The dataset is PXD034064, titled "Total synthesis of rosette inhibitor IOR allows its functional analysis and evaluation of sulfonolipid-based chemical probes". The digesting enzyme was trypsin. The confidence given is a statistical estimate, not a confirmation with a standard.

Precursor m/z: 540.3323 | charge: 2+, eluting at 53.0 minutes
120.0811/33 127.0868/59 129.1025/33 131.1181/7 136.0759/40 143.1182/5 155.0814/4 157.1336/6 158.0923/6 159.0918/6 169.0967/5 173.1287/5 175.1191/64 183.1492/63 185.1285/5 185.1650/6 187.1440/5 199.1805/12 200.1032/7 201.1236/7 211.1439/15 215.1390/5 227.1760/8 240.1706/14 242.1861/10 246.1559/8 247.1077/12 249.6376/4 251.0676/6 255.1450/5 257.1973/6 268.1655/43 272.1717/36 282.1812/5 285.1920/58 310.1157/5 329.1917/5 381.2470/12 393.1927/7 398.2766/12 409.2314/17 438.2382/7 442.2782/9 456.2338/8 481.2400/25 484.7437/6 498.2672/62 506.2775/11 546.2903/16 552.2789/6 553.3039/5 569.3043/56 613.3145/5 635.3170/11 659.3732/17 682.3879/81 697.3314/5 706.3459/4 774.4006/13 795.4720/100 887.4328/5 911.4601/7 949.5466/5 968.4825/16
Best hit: IK[+43.0058]IIAPPER - 0.90
Formula: C49H86N14O13; Monoisotopic mass: 1078.6499 Da; Error: +0.2 ppm; Share of listed intensity explained: 51%; Observed mass: 1078.650 Da
Peak labels: 175.1191: y1; 498.2672: y4; 249.6376: y4²⁺; 569.3043: y5; 682.3879: y6; 795.4720: y7; 285.1920: b2; 398.2766: b3; 158.0923: y1-NH3; 481.2400: y4-NH3; 552.2789: y5-NH3; 949.5466: y8-NH3; 268.1655: b2-NH3; 381.2470: b3-NH3; 257.1973: a2; 157.1336: internal IA-CO; 169.0967: internal AP; 185.1285: internal IA; 199.1805: internal II-CO; 227.1760: internal II; 282.1812: internal IAP